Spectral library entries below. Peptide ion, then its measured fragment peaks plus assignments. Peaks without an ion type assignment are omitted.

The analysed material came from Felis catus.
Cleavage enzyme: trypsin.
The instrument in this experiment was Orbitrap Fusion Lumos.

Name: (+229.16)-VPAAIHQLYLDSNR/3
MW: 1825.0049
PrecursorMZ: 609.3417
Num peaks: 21
110.071 91 H immonium
175.119 26 y1+
230.169 63 cleaved tag
266.123 16 internal HQ
301.243 15 a1+
329.238 43 b1+
376.192 32 y3+
409.757 32 b6++
473.786 67 b7++
491.221 14 y4+
530.329 25 b8++
568.364 87 b4+
603.665 26 parent-NH3+++
604.301 26 y5+
681.446 100 b5+
767.362 42 y6+
818.503 17 b6+
880.448 66 y7+
991.480 28 y8-NH3+
1008.503 67 y8+
1145.571 17 y9+
How sure: 0.99

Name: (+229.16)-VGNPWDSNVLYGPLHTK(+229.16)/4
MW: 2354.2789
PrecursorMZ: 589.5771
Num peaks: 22
110.071 26 H immonium
136.075 16 Y immonium
155.081 11 internal GP
159.092 9 W immonium
202.082 9 internal SN
212.103 13 internal NP
213.160 8 internal VL
230.170 53 cleaved tag
307.694 11 y3++
376.276 100 y1+
386.260 12 b2+
399.167 11 internal PWD
412.765 13 y5++
441.273 23 y6++
472.306 10 a3+
477.323 28 y2+
500.303 88 b3+
522.806 19 y7++
579.349 11 y8++
614.380 37 y3+
824.517 15 y5+
881.539 25 y6+
How sure: 0.99

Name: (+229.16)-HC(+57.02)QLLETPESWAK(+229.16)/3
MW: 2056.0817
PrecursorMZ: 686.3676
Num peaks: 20
110.071 88 H immonium
230.170 100 cleaved tag
314.134 23 internal PES
328.163 88 b3++
367.231 17 b1+
376.275 79 y1+
384.704 61 b4++
441.246 14 b5++
447.313 79 y2+
473.761 13 y6++
633.391 39 y3+
655.316 34 b3+
720.424 56 y4+
768.400 42 b4+
831.450 19 y5-H2O+
849.460 18 y5+
881.485 33 b5+
946.517 72 y6+
1010.528 33 b6+
1111.574 34 b7+
How sure: 0.99

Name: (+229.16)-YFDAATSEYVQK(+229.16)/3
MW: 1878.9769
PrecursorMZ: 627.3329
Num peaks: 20
101.071 10 Q immonium
102.055 10 E immonium
120.080 17 F immonium
136.075 72 Y immonium
230.170 52 cleaved tag
376.276 100 y1+
487.308 20 y2-NH3+
504.334 99 y2+
540.302 10 b2+
603.402 50 y3+
655.329 39 b3+
726.366 63 b4+
766.466 21 y4+
797.404 64 b5+
880.437 10 b6-H2O+
898.451 36 b6+
967.473 14 b7-H2O+
985.477 12 b7+
986.482 13 b7+ iso1
1114.524 31 b8+
How sure: 0.99

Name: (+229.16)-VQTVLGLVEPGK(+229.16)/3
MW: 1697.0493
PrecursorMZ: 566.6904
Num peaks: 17
229.118 6 internal VE
230.170 17 cleaved tag
265.679 31 y3++
329.238 8 b1+
376.276 28 y1+
433.297 39 y2+
457.298 12 b2+
530.351 98 y3+
558.346 17 b3+
641.383 10 y4-H2O+
657.414 34 b4+
659.393 23 y4+
770.496 14 b5+
827.519 100 b6+
912.604 13 a7+
940.603 48 b7+
1039.670 11 b8+
How sure: 0.99

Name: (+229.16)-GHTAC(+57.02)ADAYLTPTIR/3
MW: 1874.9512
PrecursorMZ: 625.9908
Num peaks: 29
110.071 9 H immonium
133.043 13 C(cam) immonium
136.076 19 Y immonium
175.119 14 y1+
199.109 7 internal TP
230.170 22 cleaved tag
232.075 6 internal AC(+57.02)
243.655 10 y4++
254.148 11 b3-H2O++
263.154 11 b3++
347.102 9 internal C(+57.02)AD
369.681 7 b5-H2O++
378.686 39 b5++
424.251 19 b2+
462.713 9 b7-H2O++
469.276 9 y4-NH3+
471.719 100 b7++
486.304 31 y4+
507.236 19 b8++
525.299 9 b3+
587.352 28 y5+
596.336 20 b4+
700.435 27 y6+
863.497 38 y7+
934.537 20 y8+
942.432 9 b7+
1013.465 13 b8+
1049.561 12 y9+
1120.594 12 y10+
How sure: 0.99